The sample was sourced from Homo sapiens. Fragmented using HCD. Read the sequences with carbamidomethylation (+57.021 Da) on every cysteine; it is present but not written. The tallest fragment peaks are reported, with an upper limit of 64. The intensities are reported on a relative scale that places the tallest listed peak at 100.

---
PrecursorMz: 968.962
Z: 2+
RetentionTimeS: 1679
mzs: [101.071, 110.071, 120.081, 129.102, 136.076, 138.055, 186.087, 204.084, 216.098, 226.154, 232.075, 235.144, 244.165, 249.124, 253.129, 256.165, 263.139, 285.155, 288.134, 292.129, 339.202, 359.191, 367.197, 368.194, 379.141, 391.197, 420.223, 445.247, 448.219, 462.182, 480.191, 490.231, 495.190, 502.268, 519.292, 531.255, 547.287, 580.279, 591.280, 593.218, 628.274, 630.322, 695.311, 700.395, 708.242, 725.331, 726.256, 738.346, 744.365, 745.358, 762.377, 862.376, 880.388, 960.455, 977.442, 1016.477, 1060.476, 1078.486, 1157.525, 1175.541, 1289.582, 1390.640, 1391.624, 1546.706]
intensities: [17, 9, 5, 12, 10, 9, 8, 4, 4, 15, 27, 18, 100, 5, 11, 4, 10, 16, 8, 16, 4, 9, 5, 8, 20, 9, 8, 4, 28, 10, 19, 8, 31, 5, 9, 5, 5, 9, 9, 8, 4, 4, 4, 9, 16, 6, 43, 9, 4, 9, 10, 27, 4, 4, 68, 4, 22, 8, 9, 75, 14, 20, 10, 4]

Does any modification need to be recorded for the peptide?
Nope.

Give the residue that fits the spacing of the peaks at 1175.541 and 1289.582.
Gap: 114.041 | Match: asparagine (N) | Residue mass: 114.043

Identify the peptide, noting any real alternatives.
* VYQGVTNPTPGQDQAQHP: 99%

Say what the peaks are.
immonium Q	101.071
immonium H	110.071
immonium Y	136.076
int QG	186.087
int TN	216.098
a_2	235.144
y_2	253.129
b_2	263.139
int QGV	285.155
int YQ	292.129
b_3	391.197
a_4	420.223
b_4	448.219
a_5	519.292
b_5	547.287
y_5	580.279
b_6-H2O	630.322
y_6	695.311
b_7-H2O	744.365
y_14 2+	745.358
b_7	762.377
y_8-H2O	862.376
y_8	880.388
precursor-NH3 2+	960.455
y_9	977.442
y_10-H2O	1060.476
y_10	1078.486
y_11-H2O	1157.525
y_11	1175.541
y_12	1289.582
y_13	1390.640

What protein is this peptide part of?
Leucine-rich repeat-containing protein 37A (LRRC37A, A6NMS7), residues 584 to 601; the same sequence is also encoded elsewhere (other genes: 2).

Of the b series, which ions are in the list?
b2, b3, b4, b5 and b7.

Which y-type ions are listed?
y2, y5, y6, y8, y9, y10, y11, y12, y13 and y14.

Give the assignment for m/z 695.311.
The peak at m/z 695.311 is the ion y_6, which here means the last 6 residues (DQAQHP), charge 1+.